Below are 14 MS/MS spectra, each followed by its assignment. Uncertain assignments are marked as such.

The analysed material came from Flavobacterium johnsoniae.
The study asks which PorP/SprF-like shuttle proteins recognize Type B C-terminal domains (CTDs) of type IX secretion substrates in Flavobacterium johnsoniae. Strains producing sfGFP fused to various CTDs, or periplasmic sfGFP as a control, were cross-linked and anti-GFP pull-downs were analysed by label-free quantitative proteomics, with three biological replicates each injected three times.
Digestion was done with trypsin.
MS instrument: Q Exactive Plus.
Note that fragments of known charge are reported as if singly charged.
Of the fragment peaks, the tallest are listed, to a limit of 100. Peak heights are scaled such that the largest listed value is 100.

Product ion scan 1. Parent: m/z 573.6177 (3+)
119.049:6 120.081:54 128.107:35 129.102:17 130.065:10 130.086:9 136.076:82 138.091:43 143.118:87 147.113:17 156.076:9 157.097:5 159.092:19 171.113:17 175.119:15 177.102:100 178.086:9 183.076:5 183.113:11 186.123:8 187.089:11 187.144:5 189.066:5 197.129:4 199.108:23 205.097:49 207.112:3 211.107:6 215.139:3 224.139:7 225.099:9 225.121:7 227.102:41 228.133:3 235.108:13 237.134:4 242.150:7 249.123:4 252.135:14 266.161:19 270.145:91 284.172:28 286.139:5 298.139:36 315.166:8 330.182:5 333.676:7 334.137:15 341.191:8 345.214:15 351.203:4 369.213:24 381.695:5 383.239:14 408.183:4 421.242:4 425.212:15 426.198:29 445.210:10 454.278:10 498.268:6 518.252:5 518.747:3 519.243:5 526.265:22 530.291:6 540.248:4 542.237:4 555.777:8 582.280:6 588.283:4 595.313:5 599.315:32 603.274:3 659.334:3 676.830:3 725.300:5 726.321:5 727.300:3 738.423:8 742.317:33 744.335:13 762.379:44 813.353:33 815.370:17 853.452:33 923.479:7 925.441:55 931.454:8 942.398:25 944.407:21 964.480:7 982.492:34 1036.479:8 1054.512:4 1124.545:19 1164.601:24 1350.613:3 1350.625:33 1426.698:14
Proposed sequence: (+42.01)-LNVPEAQYYTDVHK
Estimated confidence: fairly confident
Other candidates: none found
Mods: acetylation on the N-terminus | Monoisotopic mass: 1717.8312 Da | Error: +0.1 ppm | Explained intensity: 37% | Protein match: S1/P1 Nuclease (SAMN05444388_110104, A0A1M5SRC4) | Precursor neutral mass: 1717.831 Da
Labelled peaks: 270.145 is b2, 136.076 is imm. Y, 925.441 is y7, 762.379 is y6, 298.139 is internal PEA, 128.107 is a1, 1350.625 is y11, 599.315 is y5, 426.198 is internal PEAQ, 284.172 is y2, 369.213 is b3, 266.161 is y2-H2O, 1124.545 is y9, 147.113 is y1, 129.102 is y1-H2O, 383.239 is y3, 252.135 is b2-H2O, 130.086 is y1-NH3, 1036.479 is y8-NH3, 242.150 is a2, 498.268 is y4, 595.313 is b5, 518.252 is y8-H2O 2+, 381.695 is y6 2+, 351.203 is b3-H2O

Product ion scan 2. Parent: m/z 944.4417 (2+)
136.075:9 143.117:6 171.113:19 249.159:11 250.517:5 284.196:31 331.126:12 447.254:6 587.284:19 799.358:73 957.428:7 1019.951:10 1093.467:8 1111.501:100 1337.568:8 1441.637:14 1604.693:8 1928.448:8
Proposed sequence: AVLYSQDPGSAPN(+0.98)GGYYK
Estimated confidence: fairly confident
Other candidates: none found
Mods: deamidation on N13 | Monoisotopic mass: 1886.8687 Da | Error: +0.1 ppm | Explained intensity: 88% | Protein match: Periplasmic chaperone for outer membrane proteins SurA (SAMN05444388_11337, A0A1M5U7T8) | Precursor neutral mass: 1886.869 Da
Labelled peaks: 1111.501 is y11, 799.358 is y7, 284.196 is b3, 171.113 is b2, 587.284 is y5, 1441.637 is y14, 331.126 is internal SQD, 136.075 is imm. Y, 1337.568 is y13-NH3, 1604.693 is y15, 957.428 is y9, 143.117 is a2, 447.254 is b4

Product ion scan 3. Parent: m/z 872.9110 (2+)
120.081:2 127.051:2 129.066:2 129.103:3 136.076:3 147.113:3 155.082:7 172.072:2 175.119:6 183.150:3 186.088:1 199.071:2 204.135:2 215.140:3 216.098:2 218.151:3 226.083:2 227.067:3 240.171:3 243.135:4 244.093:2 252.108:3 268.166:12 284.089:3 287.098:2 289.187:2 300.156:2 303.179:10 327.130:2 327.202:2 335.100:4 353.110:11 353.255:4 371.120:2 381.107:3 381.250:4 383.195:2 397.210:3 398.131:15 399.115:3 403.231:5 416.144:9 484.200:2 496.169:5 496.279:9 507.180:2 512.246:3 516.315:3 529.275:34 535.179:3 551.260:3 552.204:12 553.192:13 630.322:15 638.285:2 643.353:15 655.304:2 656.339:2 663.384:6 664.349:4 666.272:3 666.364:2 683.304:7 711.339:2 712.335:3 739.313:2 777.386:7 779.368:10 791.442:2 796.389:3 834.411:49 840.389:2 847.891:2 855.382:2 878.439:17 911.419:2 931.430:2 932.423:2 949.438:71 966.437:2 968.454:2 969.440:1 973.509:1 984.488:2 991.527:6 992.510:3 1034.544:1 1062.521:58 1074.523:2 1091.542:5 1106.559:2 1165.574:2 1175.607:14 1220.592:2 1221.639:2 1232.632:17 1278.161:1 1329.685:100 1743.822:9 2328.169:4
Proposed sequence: EN(+0.98)GNPGLIDGFTPEQR
Estimated confidence: tentative
Other candidates: ENGN(+0.98)PGLIDGFTPEQR - tentative
Protein match: Endothelin-converting enzyme/putative endopeptidase (SAMN05444388_108136, A0A1M5RHI3) | Precursor neutral mass: 1743.807 Da
Labelled peaks for the first candidate: 1329.685 is y12, 949.438 is y8, 1062.521 is y9, 834.411 is y7, 529.275 is y4, 1232.632 is y11, 630.322 is y5, 398.131 is b4-H2O, 1175.607 is y10, 553.192 is b6-NH3, 552.204 is b6-H2O, 268.166 is internal PGL, 779.368 is b8-NH3, 303.179 is y2, 496.279 is internal PGLID, 416.144 is b4, 155.082 is internal PG, 777.386 is y6, 683.304 is b7, 175.119 is y1, 496.169 is b5-NH3, 381.250 is internal PGLI, 512.246 is y4-NH3, 284.089 is b3-H2O, 796.389 is b8, 227.067 is b2-H2O, 399.115 is b4-NH3, 666.272 is b7-NH3, 287.098 is internal N(+0.98)GN, 172.072 is internal GN, 911.419 is b9, 932.423 is y8-NH3, 120.081 is imm. F, 655.304 is a7, 656.339 is y12-H2O 2+, 931.430 is y8-H2O

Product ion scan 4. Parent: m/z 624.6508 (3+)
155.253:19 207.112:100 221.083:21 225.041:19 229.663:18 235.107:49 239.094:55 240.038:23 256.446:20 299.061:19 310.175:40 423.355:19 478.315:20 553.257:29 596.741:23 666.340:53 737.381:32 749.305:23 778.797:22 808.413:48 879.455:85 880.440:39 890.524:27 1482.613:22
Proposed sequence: SFSASASEILAAAIQDYK
Estimated confidence: fairly confident
Other candidates: none found
Mods: none | Monoisotopic mass: 1870.9313 Da | Error: -0.4 ppm | Explained intensity: 56% | Precursor neutral mass: 1870.931 Da
Labelled peaks: 207.112 is a2, 879.455 is y8, 666.340 is y5, 235.107 is b2, 808.413 is y7, 310.175 is y2, 737.381 is y6, 553.257 is y4, 749.305 is b8-H2O

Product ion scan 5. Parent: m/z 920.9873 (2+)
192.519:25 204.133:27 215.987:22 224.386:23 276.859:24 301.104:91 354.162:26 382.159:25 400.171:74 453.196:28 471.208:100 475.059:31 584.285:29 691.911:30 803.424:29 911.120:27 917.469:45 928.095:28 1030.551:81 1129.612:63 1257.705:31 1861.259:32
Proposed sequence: (+42.01)-EEVALQVINGATGEALGK
Estimated confidence: fairly confident
Other candidates: none found
Mods: acetylation on the N-terminus | Monoisotopic mass: 1839.9578 Da | Error: +1.2 ppm | Explained intensity: 66% | Protein match: Endothelin-converting enzyme/putative endopeptidase (SAMN05444388_108136, A0A1M5RHI3) | Precursor neutral mass: 1839.960 Da
Labelled peaks: 471.208 is b4, 301.104 is b2, 1030.551 is y11, 400.171 is b3, 1129.612 is y12, 917.469 is y10, 584.285 is b5, 803.424 is y9, 453.196 is b4-H2O, 204.133 is y2, 382.159 is b3-H2O

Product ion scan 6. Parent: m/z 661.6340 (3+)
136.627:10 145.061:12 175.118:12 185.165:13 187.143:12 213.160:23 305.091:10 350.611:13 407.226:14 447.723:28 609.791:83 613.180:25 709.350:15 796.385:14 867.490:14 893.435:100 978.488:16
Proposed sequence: SGC(+57.02)STGNLQANPSGGTSPYK
Estimated confidence: fairly confident
Other candidates: none found
Mods: carbamidomethylation on C3 | Monoisotopic mass: 1981.8800 Da | Error: +0.1 ppm | Explained intensity: 40% | Protein match: SprB (sprB, A1E5U5) | Precursor neutral mass: 1981.880 Da
Labelled peaks: 893.435 is y9, 709.350 is y7, 796.385 is y8, 407.226 is y3, 145.061 is b2, 305.091 is b3

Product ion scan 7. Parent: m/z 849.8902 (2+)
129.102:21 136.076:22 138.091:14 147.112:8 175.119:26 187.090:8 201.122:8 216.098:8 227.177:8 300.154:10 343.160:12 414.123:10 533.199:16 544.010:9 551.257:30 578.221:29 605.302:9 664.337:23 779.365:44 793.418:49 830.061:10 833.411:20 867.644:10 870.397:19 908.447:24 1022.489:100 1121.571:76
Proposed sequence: SDNNFVNN(+0.98)GVFTVDR
Estimated confidence: fairly confident
Other candidates: none found
Mods: deamidation on N8 | Monoisotopic mass: 1697.7645 Da | Error: +0.8 ppm | Explained intensity: 40% | Protein match: beta-galactosidase (BKM63_11295, A0A1J7BU21) | Precursor neutral mass: 1697.766 Da
Labelled peaks: 1022.489 is y9, 793.418 is y7, 578.221 is b5, 175.119 is y1, 908.447 is y8, 414.123 is b4-NH3, 201.122 is internal TV

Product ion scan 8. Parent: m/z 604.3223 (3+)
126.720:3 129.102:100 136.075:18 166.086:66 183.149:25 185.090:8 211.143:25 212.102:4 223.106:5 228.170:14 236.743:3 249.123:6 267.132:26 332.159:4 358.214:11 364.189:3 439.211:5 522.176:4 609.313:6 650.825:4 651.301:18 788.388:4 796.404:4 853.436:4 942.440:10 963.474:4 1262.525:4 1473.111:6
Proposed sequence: VKPLFPFGHGLSYTTF
Estimated confidence: fairly confident
Other candidates: none found
Mods: none | Monoisotopic mass: 1809.9454 Da | Error: -0.2 ppm | Explained intensity: 47% | Protein match: Beta-glucosidase (SAMN05444388_104196, A0A1M5MJ83) | Precursor neutral mass: 1809.945 Da
Labelled peaks: 166.086 is y1, 267.132 is y2, 211.143 is b2-NH3, 136.075 is imm. Y, 228.170 is b2, 358.214 is internal PLF, 249.123 is y2-H2O, 609.313 is internal PFGHGL, 439.211 is internal PFGH, 788.388 is y7, 364.189 is internal LSY

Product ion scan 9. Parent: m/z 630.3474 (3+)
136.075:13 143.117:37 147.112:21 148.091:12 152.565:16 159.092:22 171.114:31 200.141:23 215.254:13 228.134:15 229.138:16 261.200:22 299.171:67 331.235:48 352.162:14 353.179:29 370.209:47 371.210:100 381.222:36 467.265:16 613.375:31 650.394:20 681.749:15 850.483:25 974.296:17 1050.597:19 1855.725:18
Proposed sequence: VAGGPSAWLTVAEGIVHPK
Estimated confidence: fairly confident
Other candidates: none found
Mods: none | Monoisotopic mass: 1888.0207 Da | Error: -0.2 ppm | Explained intensity: 34% | Precursor neutral mass: 1888.020 Da
Labelled peaks: 143.117 is a2, 381.222 is y3, 171.114 is b2, 850.483 is y8, 200.141 is a3, 159.092 is imm. W, 147.112 is y1, 650.394 is y6, 1050.597 is y10, 228.134 is b3

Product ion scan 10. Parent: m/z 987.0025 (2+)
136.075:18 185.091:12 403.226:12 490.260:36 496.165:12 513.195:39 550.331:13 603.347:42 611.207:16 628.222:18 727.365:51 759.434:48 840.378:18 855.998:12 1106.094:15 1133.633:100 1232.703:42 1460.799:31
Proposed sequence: DPN(+0.98)NADLVFNLGVLSANAK
Estimated confidence: leaning
Other candidates: DPNN(+0.98)ADLVFNLGVLSANAK - doubtful
Protein match: Tetratricopeptide TPR_2 repeat protein (Fjoh_2585, A5FGQ1) | Precursor neutral mass: 1971.990 Da
Labelled peaks for the first candidate: 1133.633 is y11, 759.434 is y8, 603.347 is y6, 1232.703 is y12, 513.195 is b5, 490.260 is y5, 1460.799 is y14, 840.378 is b8, 628.222 is b6, 496.165 is b5-NH3, 185.091 is a2, 403.226 is y4

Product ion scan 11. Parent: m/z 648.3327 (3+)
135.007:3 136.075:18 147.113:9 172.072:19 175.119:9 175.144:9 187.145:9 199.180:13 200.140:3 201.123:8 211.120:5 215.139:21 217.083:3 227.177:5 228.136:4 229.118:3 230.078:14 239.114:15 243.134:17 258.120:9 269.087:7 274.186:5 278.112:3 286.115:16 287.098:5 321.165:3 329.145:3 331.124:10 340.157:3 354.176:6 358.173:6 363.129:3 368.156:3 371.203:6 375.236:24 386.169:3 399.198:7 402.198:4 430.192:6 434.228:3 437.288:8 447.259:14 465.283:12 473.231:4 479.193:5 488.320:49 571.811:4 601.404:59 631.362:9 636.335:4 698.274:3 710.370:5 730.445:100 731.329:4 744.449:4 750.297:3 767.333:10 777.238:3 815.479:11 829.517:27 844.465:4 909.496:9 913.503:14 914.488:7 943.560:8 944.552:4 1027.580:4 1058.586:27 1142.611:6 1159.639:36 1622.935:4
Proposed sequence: GNNLGGDGVTN(+0.98)NVEILTVR
Estimated confidence: doubtful
Other candidates: GNNLGGDGVTNN(+0.98)VEILTVR - doubtful
Precursor neutral mass: 1941.976 Da
Labelled peaks for the first candidate: 730.445 is y6, 601.404 is y5, 488.320 is y4, 1159.639 is y10, 1058.586 is y9, 829.517 is y7, 375.236 is y3, 215.139 is internal LT, 172.072 is b2, 243.134 is internal EI, 286.115 is b3, 230.078 is internal N(+0.98)N, 199.180 is internal IL-CO, 331.124 is internal TN(+0.98)N, 767.333 is b9-NH3, 187.145 is internal LT-CO, 258.120 is a3, 175.119 is y1, 943.560 is y8, 201.123 is internal VT, 399.198 is b4, 269.087 is b3-NH3, 1142.611 is y10-NH3, 371.203 is a4, 430.192 is internal VTN(+0.98)N, 287.098 is internal GGDG, 274.186 is y2, 227.177 is internal IL, 228.136 is internal NL, 571.811 is y10-NH3 2+, 329.145 is internal N(+0.98)NV, 229.118 is internal VE, 200.140 is internal NL-CO, 217.083 is internal TN(+0.98)

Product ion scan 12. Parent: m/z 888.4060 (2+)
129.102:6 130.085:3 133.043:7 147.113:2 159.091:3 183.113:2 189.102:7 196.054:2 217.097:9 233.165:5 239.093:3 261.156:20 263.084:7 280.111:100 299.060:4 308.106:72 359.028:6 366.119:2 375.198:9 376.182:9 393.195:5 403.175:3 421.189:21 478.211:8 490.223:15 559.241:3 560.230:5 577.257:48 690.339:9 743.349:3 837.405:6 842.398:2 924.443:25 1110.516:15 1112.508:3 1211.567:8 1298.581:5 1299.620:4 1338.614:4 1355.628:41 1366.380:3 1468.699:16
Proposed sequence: C(+57.02)FIGSTWSFISNN(+0.98)NK
Estimated confidence: fairly confident
Other candidates: C(+57.02)FIGSTWSFISN(+0.98)NNK - doubtful
Mods: carbamidomethylation on C1 and deamidation on N13 | Monoisotopic mass: 1774.7985 Da | Error: -0.6 ppm | Explained intensity: 87% | Protein match: Lipocalin-like domain-containing protein (SAMN05444388_103242, A0A1M5KWN4) | Precursor neutral mass: 1774.797 Da
Labelled peaks for the first candidate: 280.111 is a2, 308.106 is b2, 577.257 is y5, 1355.628 is y12, 924.443 is y8, 421.189 is b3, 261.156 is y2, 1468.699 is y13, 1110.516 is y9, 490.223 is y4, 690.339 is y6, 376.182 is y3, 478.211 is b4, 1211.567 is y10, 133.043 is a1, 837.405 is y7, 129.102 is y1-H2O, 393.195 is a3, 1298.581 is y11, 560.230 is y5-NH3, 1338.614 is y12-NH3, 159.091 is imm. W, 403.175 is b3-H2O, 130.085 is y1-NH3, 559.241 is y5-H2O, 147.113 is y1

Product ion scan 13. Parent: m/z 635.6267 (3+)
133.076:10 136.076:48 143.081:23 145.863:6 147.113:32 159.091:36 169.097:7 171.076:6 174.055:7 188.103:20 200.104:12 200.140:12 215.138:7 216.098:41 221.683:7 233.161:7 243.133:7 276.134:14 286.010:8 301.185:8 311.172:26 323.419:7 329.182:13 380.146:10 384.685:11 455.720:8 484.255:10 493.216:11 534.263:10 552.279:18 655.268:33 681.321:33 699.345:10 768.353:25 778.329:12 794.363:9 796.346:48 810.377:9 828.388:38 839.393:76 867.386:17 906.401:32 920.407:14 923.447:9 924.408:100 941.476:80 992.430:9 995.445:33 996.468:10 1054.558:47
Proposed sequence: FQTDYLAAAGADESW(+3.99)GAK
Estimated confidence: fairly confident
Other candidates: none found
Mods: oxidation to kynurenine on W15 | Monoisotopic mass: 1903.8588 Da | Error: -0.3 ppm | Explained intensity: 57% | Protein match: TonB-linked outer membrane protein, SusC/RagA family (SAMN05444388_10228, A0A1M5IBV6) | Precursor neutral mass: 1903.858 Da
Labelled peaks: 924.408 is y9, 839.393 is b7, 136.076 is imm. Y, 796.346 is y7, 159.091 is imm. W, 995.445 is y10, 655.268 is b5, 681.321 is y6, 147.113 is y1, 906.401 is y9-H2O, 768.353 is b6, 143.081 is internal AA, 552.279 is y5, 867.386 is y8, 276.134 is b2, 200.104 is internal AAG, 778.329 is y7-H2O, 200.140 is y2-H2O, 534.263 is y5-H2O, 380.146 is internal TDY

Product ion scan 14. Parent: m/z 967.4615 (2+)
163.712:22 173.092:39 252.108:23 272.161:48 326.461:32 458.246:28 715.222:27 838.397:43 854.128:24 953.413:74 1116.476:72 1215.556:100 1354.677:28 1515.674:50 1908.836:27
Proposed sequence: TAVFSNVVYN(+0.98)GDDQIYK
Estimated confidence: fairly confident
Other candidates: none found
Mods: deamidation on N10 | Monoisotopic mass: 1932.9105 Da | Error: -1.1 ppm | Explained intensity: 67% | Protein match: Alpha-N-arabinofuranosidase (SAMN05444388_11737, A0A1M5VFM2) | Precursor neutral mass: 1932.908 Da
Labelled peaks: 1215.556 is y10, 953.413 is y8, 1116.476 is y9, 1515.674 is y13, 272.161 is b3, 838.397 is y7, 173.092 is b2